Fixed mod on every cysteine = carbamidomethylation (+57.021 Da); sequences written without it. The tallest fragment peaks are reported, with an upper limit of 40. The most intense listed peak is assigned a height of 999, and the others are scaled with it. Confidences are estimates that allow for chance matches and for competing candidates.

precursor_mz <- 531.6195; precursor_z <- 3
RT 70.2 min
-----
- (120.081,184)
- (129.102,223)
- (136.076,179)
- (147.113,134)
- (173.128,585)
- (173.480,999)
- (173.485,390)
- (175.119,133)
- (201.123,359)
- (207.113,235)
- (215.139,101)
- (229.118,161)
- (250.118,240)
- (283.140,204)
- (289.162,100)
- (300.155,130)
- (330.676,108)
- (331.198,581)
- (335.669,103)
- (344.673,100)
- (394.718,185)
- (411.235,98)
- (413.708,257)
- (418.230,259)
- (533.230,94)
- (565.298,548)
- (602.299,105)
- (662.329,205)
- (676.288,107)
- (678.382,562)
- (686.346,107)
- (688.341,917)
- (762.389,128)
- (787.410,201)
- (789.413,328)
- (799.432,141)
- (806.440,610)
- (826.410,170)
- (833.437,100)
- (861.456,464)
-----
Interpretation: NYKPNAVQLFSPSK
Estimated confidence: high
PTMs: none; Chemical formula: C73H113N19O21; Calculated mass: 1591.8358 Da; Error: +0.5 ppm; Bonds covered: 7 of 13; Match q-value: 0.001; Organism: Chlamydomonas reinhardtii; Peptide ends: one end was not made by the enzyme
What each peak is:
* 147.11 = y1
* 331.20 = y3
* 418.23 = y4
* 565.30 = y5
* 678.38 = y6
* 806.44 = y7
* 688.34 = b6
* 344.67 = b6^2
* 787.41 = b7
* 129.10 = y1-18
* 789.41 = y7-17
* 394.72 = y7-18^2
* 335.67 = b6-18^2
* 250.12 = a2
* 283.14 = PNA internal
* 411.24 = KPNA internal
* 120.08 = immonium F
* 136.08 = immonium Y

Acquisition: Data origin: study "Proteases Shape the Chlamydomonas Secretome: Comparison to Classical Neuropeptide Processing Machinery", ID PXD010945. The analysed material came from Chlamydomonas reinhardtii. Conditions of this sample: material: soluble secretome of mating gametes; extract: SDS-PAGE gel slice, tryptic digest. Digestion of the proteins employed trypsin. These are HCD spectra acquired on Orbitrap Fusion.